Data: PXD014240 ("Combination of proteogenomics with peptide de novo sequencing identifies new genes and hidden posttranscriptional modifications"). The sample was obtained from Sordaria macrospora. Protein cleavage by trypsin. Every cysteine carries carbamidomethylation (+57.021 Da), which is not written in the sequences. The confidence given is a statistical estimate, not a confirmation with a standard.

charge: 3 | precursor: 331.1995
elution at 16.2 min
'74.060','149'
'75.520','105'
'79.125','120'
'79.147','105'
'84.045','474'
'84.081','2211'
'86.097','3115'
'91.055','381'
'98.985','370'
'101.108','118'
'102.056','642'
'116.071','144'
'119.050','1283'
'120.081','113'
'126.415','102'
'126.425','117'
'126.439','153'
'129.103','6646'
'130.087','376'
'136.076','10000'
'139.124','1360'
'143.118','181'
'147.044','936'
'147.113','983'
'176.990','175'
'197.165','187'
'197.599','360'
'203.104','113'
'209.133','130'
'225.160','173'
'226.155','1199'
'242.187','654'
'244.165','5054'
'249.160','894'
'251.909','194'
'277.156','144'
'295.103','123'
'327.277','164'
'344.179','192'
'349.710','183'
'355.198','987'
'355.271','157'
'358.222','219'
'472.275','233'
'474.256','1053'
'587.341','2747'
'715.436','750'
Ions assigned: y1(2+) 74.06, imm. E-H2O 84.05, imm. K-NH3 84.08, imm. L/I 86.10, imm. K 101.11, imm. E 102.06, y1-H2O 129.10, y1-NH3 130.09, imm. Y 136.08, y1 147.11, y2-H2O 226.16, internal-LK 242.19, y2 244.17, a2 249.16, b2 277.16, y6-NH3(2+) 349.71, y3-H2O 355.20, internal-LKI 355.27, y6(2+) 358.22, internal-KITE 472.28, y4 474.26, y5 587.34, y6 715.44
Match: YLKITEPK 99%
Elemental formula: C47H78N10O13
Calculated mass: 990.5750 Da
Explained intensity: 84%
Protein match: MHD domain-containing protein (SMACR_05058, A0A8S8ZRV0)
Species: Sordaria macrospora
Measured neutral mass: 990.577 Da